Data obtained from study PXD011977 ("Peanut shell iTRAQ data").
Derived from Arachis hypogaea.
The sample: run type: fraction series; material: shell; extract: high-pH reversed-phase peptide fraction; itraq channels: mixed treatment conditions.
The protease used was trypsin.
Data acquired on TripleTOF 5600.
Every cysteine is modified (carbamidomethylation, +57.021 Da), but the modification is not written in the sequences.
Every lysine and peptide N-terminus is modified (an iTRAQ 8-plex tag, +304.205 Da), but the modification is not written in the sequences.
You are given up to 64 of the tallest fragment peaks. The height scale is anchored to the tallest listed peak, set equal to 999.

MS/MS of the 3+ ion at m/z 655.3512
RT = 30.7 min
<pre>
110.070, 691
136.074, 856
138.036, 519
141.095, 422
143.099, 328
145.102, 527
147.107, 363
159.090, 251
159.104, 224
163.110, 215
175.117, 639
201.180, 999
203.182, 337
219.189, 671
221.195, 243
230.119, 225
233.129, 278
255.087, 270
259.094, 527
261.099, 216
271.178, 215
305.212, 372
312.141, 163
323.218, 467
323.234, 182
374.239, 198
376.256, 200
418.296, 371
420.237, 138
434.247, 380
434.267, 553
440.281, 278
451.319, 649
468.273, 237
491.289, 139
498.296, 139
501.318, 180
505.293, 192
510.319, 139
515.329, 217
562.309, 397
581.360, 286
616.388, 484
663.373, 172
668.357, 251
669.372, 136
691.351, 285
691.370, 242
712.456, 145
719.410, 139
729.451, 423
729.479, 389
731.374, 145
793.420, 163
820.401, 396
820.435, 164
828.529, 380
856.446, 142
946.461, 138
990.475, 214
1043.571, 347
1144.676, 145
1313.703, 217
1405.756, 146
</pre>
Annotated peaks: [(175.117, "y1"), (515.329, "y4"), (616.388, "y5"), (729.451, "y6"), (828.529, "y7"), (1144.676, "y10"), (434.247, "b1"), (562.309, "b2"), (691.351, "b3"), (820.401, "b4"), (271.178, "y2-NH3"), (498.296, "y4-NH3"), (990.475, "b6-H2O"), (663.373, "a3"), (305.212, "intact tag")]
Potential peptides:
1. EQEETSQVLTQVLR | 0.99
Modifications: only the fixed ones; Chemical formula: C76[13C]7H142N23[15N]O30; Error: -10.7 ppm; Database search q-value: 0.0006; Observed mass: 1963.032 Da